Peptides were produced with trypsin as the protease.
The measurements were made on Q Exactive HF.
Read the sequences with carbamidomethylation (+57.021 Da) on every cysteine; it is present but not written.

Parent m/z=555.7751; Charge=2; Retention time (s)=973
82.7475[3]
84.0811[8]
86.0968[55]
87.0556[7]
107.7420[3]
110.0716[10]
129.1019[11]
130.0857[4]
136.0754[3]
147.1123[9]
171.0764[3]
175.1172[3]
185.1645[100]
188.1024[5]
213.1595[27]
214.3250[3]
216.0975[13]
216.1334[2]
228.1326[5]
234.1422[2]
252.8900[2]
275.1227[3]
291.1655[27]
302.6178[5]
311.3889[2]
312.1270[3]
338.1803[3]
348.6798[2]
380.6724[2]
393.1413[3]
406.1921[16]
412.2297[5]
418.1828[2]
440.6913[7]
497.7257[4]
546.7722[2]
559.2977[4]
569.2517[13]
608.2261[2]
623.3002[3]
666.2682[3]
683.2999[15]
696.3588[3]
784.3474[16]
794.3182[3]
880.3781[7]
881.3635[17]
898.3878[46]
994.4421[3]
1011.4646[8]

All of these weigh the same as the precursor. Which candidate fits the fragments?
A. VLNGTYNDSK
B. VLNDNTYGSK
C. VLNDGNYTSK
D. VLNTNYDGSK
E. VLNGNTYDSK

VLNTNYDGSK, option D. Count the b and y ions that match: 6 for A, 7 for B, 6 for C, 10 for D and 6 for E.

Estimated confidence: secure
Annotation: K-17 immonium (84.0811), L/I immonium (86.0968), N immonium (87.0556), y1-18 (129.1019), y1-17 (130.0857), Y immonium (136.0754), y1 (147.1123), a2 (185.1645), NT-28 internal (188.1024), b2 (213.1595), NT internal (216.0975), y2-18 (216.1334), LN internal (228.1326), y2 (234.1422), y3 (291.1655), NYD internal (393.1413), y4 (406.1921), y8-18(2+) (440.6913), y9-17(2+) (497.7257), p-18(2+) (546.7722), y5 (569.2517), y6-17 (666.2682), y6 (683.2999), y7 (784.3474), y8-18 (880.3781), y8-17 (881.3635), y8 (898.3878), y9-17 (994.4421), y9 (1011.4646)